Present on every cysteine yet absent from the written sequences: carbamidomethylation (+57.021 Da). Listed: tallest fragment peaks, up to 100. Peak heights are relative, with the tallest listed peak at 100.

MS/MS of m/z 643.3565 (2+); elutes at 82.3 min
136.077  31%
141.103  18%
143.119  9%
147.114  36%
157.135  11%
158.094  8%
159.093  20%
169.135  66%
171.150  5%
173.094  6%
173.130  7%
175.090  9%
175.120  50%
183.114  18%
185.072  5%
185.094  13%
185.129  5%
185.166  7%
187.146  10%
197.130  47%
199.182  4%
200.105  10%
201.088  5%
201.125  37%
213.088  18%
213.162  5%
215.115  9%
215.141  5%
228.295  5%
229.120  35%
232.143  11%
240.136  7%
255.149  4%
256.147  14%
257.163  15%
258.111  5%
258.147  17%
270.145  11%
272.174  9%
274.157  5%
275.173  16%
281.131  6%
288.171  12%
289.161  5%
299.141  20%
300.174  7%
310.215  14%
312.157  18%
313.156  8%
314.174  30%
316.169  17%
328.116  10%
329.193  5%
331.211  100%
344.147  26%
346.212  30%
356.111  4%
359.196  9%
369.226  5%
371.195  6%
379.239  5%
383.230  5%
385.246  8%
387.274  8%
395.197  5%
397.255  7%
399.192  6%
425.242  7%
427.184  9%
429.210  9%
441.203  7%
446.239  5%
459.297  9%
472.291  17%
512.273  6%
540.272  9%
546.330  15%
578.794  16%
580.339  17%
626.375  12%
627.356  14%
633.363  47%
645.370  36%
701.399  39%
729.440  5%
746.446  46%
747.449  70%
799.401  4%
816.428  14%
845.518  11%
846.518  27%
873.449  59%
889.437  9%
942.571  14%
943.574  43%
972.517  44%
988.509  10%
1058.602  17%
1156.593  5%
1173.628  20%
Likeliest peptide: IDDPVLSSIAQK
ID confidence: 99%
Next best: none in contention
Mods: none
From protein: 3DE-3beta-reductase (101735876, A0A1B2G267)
Protein positions: 246-257
Species: Bombyx mori
Neutral mass: 1284.698 Da
Residues the ladder does not order: I1-D2
Interpreted peaks: 147.114 [y1]; 275.173 [y2]; 346.212 [y3]; 459.297 [y4]; 546.330 [y5]; 633.363 [y6]; 746.446 [y7]; 845.518 [y8]; 942.571 [y9]; 229.120 [b2]; 344.147 [b3]; 441.203 [b4]; 540.272 [b5]; 257.163 [y2-H2O]; 258.147 [y2-NH3]; 201.125 [a2]; 512.273 [a5]; 310.215 [int. PVL]; 312.157 [int. DPV]; 328.116 [int. DDP]; 359.196 [int. SSIA]; 425.242 [int. DPVL]; 427.184 [int. DDPV]

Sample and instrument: The sample is from Bombyx mori. Experimental condition: material: whole animal; time: egg, freshly laid (white); stage: egg. Cleaved with trypsin. Setup: Orbitrap Exploris 480, HCD.